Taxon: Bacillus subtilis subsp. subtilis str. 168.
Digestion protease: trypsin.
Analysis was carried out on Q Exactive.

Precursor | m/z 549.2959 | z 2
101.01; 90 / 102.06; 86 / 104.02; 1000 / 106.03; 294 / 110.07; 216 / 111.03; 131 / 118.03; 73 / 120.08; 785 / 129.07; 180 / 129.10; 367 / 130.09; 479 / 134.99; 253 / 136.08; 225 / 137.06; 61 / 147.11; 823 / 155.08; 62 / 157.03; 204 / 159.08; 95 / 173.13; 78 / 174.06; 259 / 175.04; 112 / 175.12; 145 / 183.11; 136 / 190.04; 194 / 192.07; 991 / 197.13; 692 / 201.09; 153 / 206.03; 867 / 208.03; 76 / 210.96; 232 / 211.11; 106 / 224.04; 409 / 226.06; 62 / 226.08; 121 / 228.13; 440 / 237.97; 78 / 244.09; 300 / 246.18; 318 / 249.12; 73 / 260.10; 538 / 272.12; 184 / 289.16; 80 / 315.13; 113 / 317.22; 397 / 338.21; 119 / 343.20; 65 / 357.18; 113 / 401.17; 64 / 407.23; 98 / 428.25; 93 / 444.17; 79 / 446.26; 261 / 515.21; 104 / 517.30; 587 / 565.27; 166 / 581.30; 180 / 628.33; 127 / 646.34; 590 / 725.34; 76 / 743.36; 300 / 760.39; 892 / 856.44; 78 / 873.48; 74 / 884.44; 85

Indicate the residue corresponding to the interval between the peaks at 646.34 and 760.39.
That is a gap of 114.05, so it matches asparagine (N) (residue mass 114.04).

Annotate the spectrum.
- 102.06: immonium E
- 129.10: y1-H2O
- 130.09: y1-NH3
- 147.11: y1
- 197.13: a2
- 246.18: y2
- 272.12: internal AEA
- 315.13: internal NEA
- 317.22: y3
- 338.21: b3
- 357.18: internal LNE
- 401.17: internal EAEA
- 428.25: y4-H2O
- 444.17: internal NEAE
- 446.26: y4
- 517.30: y5
- 581.30: b5
- 628.33: y6-H2O
- 646.34: y6
- 743.36: y7-NH3
- 760.39: y7
- 856.44: y8-NH3

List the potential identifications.
[-17.0265]-QILNEAEAVK
Assignment confidence: high
Not ruled out: none close

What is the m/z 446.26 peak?
You are looking at y4 at m/z 446.26, which corresponds to the last 4 residues (EAVK), charge 1+.

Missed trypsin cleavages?
No missed cleavages.